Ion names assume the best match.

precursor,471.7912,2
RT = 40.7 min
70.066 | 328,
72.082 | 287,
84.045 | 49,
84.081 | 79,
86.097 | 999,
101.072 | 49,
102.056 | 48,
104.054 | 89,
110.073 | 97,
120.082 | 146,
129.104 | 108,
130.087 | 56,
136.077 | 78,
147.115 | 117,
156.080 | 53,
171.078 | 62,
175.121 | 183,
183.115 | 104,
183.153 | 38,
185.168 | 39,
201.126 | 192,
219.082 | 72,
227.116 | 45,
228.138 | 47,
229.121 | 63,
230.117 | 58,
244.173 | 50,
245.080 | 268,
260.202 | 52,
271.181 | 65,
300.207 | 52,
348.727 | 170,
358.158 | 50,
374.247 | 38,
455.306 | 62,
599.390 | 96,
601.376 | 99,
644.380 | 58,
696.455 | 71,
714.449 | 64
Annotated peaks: immonium L/I at 86.10; immonium V at 72.08; a2 at 201.13; y1 at 147.12; y1-H2O at 129.10; y5 at 601.38; immonium K-NH3 at 84.08; y6 at 714.45; b2 at 229.12; y1-NH3 at 130.09; y2 at 260.20; y4++ at 244.17; immonium E-H2O at 84.05; a1 at 102.06; IN internal at 228.14; y3 at 374.25
Assignment: EVININLK (medium)

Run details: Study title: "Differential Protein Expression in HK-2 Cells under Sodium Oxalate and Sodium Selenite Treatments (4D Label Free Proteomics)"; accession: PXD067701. Source organism: Homo sapiens. Sample details: strain: HK-2; material: cells; treatment: sodium oxalate. Protease used: trypsin. Tandem mass spectra were obtained on Q Exactive by means of HCD fragmentation.